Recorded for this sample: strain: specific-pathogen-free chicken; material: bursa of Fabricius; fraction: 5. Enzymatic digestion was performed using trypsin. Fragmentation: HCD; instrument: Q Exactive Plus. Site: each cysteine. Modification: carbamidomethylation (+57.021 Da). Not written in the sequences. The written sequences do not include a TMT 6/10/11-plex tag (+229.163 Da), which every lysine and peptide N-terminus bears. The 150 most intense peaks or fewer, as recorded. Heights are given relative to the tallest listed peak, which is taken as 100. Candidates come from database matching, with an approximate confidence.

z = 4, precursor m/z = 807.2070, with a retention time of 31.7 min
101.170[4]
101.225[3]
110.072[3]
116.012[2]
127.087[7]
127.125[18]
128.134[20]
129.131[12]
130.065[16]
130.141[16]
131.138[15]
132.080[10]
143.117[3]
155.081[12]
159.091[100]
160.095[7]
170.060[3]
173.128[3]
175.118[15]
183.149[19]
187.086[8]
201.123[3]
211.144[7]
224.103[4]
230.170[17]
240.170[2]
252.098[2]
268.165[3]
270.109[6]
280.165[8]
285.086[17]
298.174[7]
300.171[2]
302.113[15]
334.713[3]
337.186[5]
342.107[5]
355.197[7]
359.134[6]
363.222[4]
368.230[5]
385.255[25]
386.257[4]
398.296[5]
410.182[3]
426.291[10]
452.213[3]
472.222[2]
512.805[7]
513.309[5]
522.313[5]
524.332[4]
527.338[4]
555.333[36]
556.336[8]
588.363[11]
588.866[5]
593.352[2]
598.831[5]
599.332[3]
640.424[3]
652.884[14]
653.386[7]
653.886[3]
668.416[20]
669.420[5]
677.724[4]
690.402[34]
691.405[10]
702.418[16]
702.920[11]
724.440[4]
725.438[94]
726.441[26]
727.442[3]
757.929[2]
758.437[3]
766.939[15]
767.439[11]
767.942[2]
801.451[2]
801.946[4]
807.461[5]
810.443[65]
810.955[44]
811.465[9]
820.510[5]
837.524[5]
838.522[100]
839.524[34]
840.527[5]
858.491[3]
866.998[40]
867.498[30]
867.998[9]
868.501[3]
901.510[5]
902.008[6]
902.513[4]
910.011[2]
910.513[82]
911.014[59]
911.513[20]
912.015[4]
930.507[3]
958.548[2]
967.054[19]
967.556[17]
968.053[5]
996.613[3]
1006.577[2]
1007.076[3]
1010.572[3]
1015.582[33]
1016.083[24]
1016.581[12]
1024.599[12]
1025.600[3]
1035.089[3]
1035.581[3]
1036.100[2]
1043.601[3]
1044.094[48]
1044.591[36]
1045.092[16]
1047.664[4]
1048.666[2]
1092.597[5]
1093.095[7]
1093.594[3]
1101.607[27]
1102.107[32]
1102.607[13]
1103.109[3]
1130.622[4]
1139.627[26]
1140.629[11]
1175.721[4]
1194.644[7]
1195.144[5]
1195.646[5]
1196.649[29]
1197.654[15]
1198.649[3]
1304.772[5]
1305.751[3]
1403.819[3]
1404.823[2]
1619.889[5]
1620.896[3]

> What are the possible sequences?
- PVELGLWDGPLSLSEVEQKPAHPLR [0.99]

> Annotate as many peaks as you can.
- 838.522: b6
- 159.091: Imm-W
- 725.438: b5
- 910.513: y14^2
- 911.014: y14^2 M+1
- 1044.094: y17^2
- 866.998: y13^2
- 555.333: b3
- 1044.591: y17^2 M+1
- 690.402: y6
- 839.524: b6 M+1
- 1015.582: y16^2
- 1102.107: y18^2 M+1
- 867.498: y13^2 M+1
- 1196.649: b9
- 1101.607: y18^2
- 726.441: b5 M+1
- 1139.627: b8
- 385.255: y3
- 1016.083: y16^2 M+1
- 668.416: b4
- 911.513: y14^2 M+2
- 128.134: tag reporter
- 183.149: internal PL-CO
- 967.054: y15^2
- 127.125: tag reporter
- 967.556: y15^2 M+1
- 230.170: intact tag
- 1045.092: y17^2 M+2
- 130.141: tag reporter
- 702.418: y10^2
- 175.118: y1
- 131.138: tag reporter
- 766.939: y11^2
- 1197.654: b9 M+1
- 302.113: internal WD
- 652.884: y9^2
- 1102.607: y18^2 M+2
- 129.131: tag reporter
- 1016.581: y16^2 M+2
- 1024.599: b7
- 155.081: internal GP
- 588.363: y8^2
- 1140.629: b8 M+1
- 767.439: y11^2 M+1
- 702.920: y10^2 M+1
- 426.291: b2
- 691.405: y6 M+1
- 867.998: y13^2 M+2
- 556.336: b3 M+1
- 280.165: internal PLS-H2O
- 127.087: internal GP-CO
- 1194.644: y19^2
- 211.144: internal PL
- 298.174: internal PLS
- 653.386: y9^2 M+1
- 355.197: internal GPLS
- 1093.095: y18-H2O^2 M+1
- 160.095: Imm-W M+1
- 359.134: internal WDG
- 270.109: internal DGP
- 902.008: y14-NH3^2
- 1304.772: y9
- 1092.597: y18-H2O^2
- 588.866: y8^2 M+1
- 840.527: b6 M+2
- 820.510: b6-H2O
- 669.420: b4 M+1
- 522.313: y4
- 1195.144: y19^2 M+1
- 368.230: y3-NH3
- 968.053: y15^2 M+2
- 901.510: y14-H2O^2
- 1619.889: y12
- 398.296: a2
- 1195.646: y19^2 M+2
- 902.513: y14-NH3^2 M+1
- 912.015: y14^2 M+3
- 1047.664: y7
- 527.338: a3
- 524.332: y7^2
- 1175.721: y8
- 386.257: y3 M+1
- 801.946: y12-NH3^2
- 758.437: y11-H2O^2 M+1
- 1103.109: y18^2 M+3
- 173.128: internal LS-CO
- 1198.649: b9 M+2
- 1035.089: y17-H2O^2
- 1025.600: b7 M+1
- 858.491: y13-NH3^2
- 1620.896: y12 M+1
- 1035.581: y17-H2O^2 M+1
- 268.165: internal GPL
- 727.442: b5 M+2
- 1403.819: y10
- 653.886: y9^2 M+2
- 201.123: internal LS
- 640.424: a4
- 1093.594: y18-H2O^2 M+2
- 868.501: y13^2 M+3
- 110.072: Imm-H
- 767.942: y11^2 M+2
- 1048.666: y7 M+1
- 757.929: y11-H2O^2
- 801.451: y12-H2O^2
- 300.171: internal LW
- 1404.823: y10 M+1
- 472.222: internal GLWD
- 593.352: y5

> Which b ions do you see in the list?
b2, b3, b4, b5, b6, b7, b8 and b9.

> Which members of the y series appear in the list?
y1, y3, y4, y5, y6, y7, y8, y9, y10, y11, y12, y13, y14, y15, y16, y17, y18 and y19.

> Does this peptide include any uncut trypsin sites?
None present.

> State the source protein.
Phosphatidylethanolamine-binding protein 1 (PEBP1, A0A8V0ZTA5), residues 2 to 26.